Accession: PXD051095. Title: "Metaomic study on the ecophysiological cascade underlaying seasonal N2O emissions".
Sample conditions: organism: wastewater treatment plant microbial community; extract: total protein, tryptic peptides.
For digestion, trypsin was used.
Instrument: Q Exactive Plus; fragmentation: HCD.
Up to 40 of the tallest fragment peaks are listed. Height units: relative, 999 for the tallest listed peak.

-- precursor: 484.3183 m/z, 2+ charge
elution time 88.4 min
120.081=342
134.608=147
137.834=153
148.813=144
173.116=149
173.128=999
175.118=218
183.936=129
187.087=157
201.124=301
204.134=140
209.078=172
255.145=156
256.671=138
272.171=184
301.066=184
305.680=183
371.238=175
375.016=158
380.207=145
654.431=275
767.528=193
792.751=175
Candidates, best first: {"SLLGLLVPR": "99%"}
Modifications: none
Chemical formula: C45H82N12O11
Theoretical neutral mass: 966.6226 Da
Matched intensity: 46%
Cleavages seen: 5 of 8
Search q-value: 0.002
Observed mass: 966.622 Da
Residues whose order the peaks leave open: S1-L2, G4-L6
Explained peaks: y1+ = 175.12, y2+ = 272.17, y3+ = 371.24, y6+ = 654.43, b2+ = 201.12, y2-NH3+ = 255.15, a2+ = 173.13